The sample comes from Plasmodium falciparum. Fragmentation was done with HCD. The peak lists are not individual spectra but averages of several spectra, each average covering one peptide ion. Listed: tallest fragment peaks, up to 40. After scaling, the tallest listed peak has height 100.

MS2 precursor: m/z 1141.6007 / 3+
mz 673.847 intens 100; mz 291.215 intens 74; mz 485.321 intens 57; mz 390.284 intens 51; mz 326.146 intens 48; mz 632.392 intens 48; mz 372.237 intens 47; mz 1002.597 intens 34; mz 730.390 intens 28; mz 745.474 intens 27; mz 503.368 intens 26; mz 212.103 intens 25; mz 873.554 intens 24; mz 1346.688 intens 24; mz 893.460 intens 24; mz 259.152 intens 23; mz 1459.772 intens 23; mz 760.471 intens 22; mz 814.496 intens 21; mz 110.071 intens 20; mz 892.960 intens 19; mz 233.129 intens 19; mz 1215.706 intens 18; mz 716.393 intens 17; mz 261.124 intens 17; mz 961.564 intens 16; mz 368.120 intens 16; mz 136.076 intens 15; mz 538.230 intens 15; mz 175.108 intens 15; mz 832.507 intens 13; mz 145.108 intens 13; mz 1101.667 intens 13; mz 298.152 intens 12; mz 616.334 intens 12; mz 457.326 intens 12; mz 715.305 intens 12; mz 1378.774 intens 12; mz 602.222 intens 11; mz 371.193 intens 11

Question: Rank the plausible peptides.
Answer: (itraq4)-NLIFLSFHDDIPNNPYYNVELQEIVK(itraq4), confident

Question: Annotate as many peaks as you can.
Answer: 110.071: imm H; 136.076: imm Y; 145.108: whole tag; 212.103: internal PN; 233.129: internal PY-CO; 259.152: b1; 261.124: internal PY; 291.215: y1; 326.146: internal PNN; 368.120: internal HDD; 371.193: internal ELQ; 372.237: b2; 390.284: y2; 457.326: a3; 485.321: b3; 503.368: y3; 538.230: internal NPYY; 616.334: b9 2+; 632.392: b4; 673.847: b10 2+; 730.390: b11 2+; 745.474: b5; 760.471: y5; 814.496: b6-H2O; 832.507: b6; 873.554: y6; 892.960: b14 2+; 893.460: b14 2+ 13C; 961.564: b7-H2O; 1002.597: y7; 1101.667: y8; 1215.706: y9; 1346.688: b10; 1378.774: y10; 1459.772: b11

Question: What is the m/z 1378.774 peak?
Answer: m/z 1378.774 is assigned as y10, that is, the last 10 residues (YNVELQEIVK), charge 1+.

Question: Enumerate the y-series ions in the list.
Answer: y1, y2, y3, y5, y6, y7, y8, y9 and y10.